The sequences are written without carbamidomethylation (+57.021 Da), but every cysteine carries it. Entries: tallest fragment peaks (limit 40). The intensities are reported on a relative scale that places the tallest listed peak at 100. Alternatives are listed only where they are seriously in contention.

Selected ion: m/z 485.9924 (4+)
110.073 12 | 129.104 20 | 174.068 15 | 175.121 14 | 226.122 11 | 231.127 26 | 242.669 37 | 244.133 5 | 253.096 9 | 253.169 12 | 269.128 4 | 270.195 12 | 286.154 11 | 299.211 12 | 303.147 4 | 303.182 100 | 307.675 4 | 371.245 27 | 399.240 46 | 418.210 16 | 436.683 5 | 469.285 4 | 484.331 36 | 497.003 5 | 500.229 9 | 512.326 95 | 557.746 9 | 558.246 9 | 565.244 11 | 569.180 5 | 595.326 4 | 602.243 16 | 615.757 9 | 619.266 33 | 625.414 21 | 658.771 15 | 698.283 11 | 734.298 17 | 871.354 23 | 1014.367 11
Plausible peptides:
- IREILSDDKHDWEQ[Deamidated]R (80%)
- IREILSDDKHDWEQR at M+1 (20%)
Deamidation and a 13C precursor both add about 1 Da.
Organism: Homo sapiens
Precursor neutral mass: 1939.940 Da
Ion assignments (top candidate): imm(H) at 110.073, y_1 at 175.121, internal HD at 253.096, b_2-NH3 at 253.169, b_2 at 270.195, y_2-H2O at 286.154, a_3 at 371.245, b_3 at 399.240, y_7^2 at 500.229, b_4 at 512.326, y_8^2 at 557.746, y_8^2 13C at 558.246, b_10-H2O^2 at 595.326, b_5 at 625.414, y_10^2 at 658.771, y_5 at 734.298, y_6 at 871.354

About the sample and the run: The material is from Homo sapiens. Peptides were produced with trypsin as the protease. The technique used to fragment the peptides was HCD.